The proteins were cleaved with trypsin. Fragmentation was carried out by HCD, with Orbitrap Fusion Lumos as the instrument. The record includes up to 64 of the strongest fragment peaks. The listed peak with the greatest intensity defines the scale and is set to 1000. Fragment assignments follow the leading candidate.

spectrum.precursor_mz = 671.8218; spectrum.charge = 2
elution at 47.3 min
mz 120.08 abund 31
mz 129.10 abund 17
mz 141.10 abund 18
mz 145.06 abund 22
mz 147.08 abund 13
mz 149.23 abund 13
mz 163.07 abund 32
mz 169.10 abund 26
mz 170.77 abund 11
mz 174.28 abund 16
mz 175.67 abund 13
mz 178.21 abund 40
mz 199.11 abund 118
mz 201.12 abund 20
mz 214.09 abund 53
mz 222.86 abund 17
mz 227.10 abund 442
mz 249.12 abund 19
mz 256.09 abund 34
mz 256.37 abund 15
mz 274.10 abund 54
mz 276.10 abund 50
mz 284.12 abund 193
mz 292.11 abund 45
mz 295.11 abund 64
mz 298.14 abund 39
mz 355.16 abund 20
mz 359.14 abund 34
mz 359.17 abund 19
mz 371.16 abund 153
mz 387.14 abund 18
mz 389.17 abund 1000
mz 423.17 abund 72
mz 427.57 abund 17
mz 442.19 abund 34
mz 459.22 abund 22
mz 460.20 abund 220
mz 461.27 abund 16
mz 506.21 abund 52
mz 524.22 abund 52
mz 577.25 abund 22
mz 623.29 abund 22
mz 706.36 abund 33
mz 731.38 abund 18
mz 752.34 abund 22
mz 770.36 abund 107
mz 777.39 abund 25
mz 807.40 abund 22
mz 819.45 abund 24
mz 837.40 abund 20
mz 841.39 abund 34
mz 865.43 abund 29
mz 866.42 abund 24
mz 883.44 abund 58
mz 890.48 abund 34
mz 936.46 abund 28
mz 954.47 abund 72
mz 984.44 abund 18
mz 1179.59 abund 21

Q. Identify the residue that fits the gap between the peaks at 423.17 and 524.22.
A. Gap of 101.05 observed, consistent with residue mass 101.05 for threonine (T).

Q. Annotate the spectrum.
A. y2+ 163.07 | y3+ 292.11 | y4+ 389.17 | y5+ 460.20 | b2+ 295.11 | b3+ 423.17 | b4+ 524.22 | b6+ 770.36 | b7+ 883.44 | b8+ 954.47 | y2-H2O+ 145.06 | y3-H2O+ 274.10 | y4-H2O+ 371.16 | y5-H2O+ 442.19 | b3-CH4SO+ 359.17 | b4-H2O+ 506.21 | b6-CH4SO+ 706.36 | b6-H2O+ 752.34 | b7-CH4SO+ 819.45 | b7-H2O+ 865.43 | b7-NH3+ 866.42 | b8-CH4SO+ 890.48 | b8-H2O+ 936.46 | AP-CO internal 141.10 | AP internal 169.10 | PE-CO internal 199.11 | PE internal 227.10 | TF internal 249.12 | M[+15.9949]Q internal 276.10 | PEG internal 284.12 | APE internal 298.14 | APEG internal 355.16 | TFVL internal 461.27 | imm F 120.08

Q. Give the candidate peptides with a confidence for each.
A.
1. FM[+15.9949]QTFVLAPEGS (confidence 0.99)

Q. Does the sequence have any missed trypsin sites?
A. No missed cleavages.